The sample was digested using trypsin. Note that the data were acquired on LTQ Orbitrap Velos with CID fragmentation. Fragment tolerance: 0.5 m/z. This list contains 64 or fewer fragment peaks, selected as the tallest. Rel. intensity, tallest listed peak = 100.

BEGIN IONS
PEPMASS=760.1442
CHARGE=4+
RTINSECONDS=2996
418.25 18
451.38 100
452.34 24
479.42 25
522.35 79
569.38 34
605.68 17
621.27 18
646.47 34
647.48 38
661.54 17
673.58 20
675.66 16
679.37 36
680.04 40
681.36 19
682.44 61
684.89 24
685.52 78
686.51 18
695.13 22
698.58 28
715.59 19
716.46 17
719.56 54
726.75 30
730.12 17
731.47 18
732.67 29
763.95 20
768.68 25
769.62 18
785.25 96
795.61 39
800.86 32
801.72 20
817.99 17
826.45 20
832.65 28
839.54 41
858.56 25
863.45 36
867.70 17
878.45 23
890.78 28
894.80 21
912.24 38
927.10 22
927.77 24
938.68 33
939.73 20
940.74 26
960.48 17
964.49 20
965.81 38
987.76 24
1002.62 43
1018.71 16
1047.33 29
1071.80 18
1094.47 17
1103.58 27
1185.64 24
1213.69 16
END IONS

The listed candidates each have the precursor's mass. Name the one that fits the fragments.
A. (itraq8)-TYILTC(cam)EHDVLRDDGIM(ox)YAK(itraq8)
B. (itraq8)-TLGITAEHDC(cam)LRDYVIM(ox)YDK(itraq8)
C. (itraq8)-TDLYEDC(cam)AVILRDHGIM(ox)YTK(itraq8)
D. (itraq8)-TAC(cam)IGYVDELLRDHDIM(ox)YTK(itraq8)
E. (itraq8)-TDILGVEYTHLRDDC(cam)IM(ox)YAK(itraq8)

(itraq8)-TYILTC(cam)EHDVLRDDGIM(ox)YAK(itraq8), listed as A. Compare the matched b and y ions: 26 for A, 5 for B, 6 for C, 6 for D and 13 for E.

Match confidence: confident
Assignments: 451.38 y1 | 452.34 y1 M+1 | 522.35 y2 | 569.38 b2 | 679.37 b14+++ | 682.44 b3 | 685.52 y3 | 686.51 y3 M+1 | 695.13 y9++ | 719.56 b9++ | 785.25 b17+++ | 795.61 b4 | 800.86 y11++ | 832.65 y4 | 839.54 b18+++ | 858.56 y12++ | 863.45 b19+++ | 927.10 y13++ | 1002.62 y6 | 1018.71 b14++ | 1047.33 b15++ | 1071.80 y15++ | 1103.58 b16++ | 1185.64 b7